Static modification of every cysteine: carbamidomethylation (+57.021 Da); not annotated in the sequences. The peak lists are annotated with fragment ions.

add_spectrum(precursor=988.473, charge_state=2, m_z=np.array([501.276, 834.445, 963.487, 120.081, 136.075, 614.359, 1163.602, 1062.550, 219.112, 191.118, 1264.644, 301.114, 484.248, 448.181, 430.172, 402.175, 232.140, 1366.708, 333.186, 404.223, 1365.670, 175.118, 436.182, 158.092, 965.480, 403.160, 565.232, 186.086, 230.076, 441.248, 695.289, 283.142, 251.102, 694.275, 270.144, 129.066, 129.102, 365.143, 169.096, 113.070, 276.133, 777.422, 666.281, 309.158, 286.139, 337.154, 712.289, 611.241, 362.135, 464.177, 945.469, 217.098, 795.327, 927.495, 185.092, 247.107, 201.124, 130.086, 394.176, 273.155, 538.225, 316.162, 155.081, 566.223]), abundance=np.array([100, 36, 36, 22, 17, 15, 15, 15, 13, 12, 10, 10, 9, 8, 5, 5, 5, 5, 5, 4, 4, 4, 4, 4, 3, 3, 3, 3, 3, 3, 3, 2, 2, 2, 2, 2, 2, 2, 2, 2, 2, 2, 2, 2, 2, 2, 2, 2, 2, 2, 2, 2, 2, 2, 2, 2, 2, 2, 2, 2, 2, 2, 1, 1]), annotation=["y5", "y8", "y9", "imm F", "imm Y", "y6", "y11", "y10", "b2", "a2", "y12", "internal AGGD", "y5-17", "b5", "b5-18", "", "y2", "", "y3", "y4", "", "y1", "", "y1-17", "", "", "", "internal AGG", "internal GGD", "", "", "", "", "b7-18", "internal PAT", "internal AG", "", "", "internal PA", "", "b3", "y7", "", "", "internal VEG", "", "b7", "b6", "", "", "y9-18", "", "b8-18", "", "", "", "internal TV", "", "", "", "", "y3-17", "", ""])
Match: FAGGDYTTTVEGYIPATGR
Est. probability: 99%
Elemental formula: C88H130N22O30
Order not shown by the fragments: F1-A2, G4-D5

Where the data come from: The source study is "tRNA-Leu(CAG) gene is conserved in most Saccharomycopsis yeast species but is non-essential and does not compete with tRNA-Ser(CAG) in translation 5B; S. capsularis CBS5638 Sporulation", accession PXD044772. Sampled organism(s): Saccharomycopsis capsularis. Cleavage enzyme: trypsin. MS instrument: Q Exactive. Fragment peaks have been charge-reduced to 1+ wherever their charge could be determined.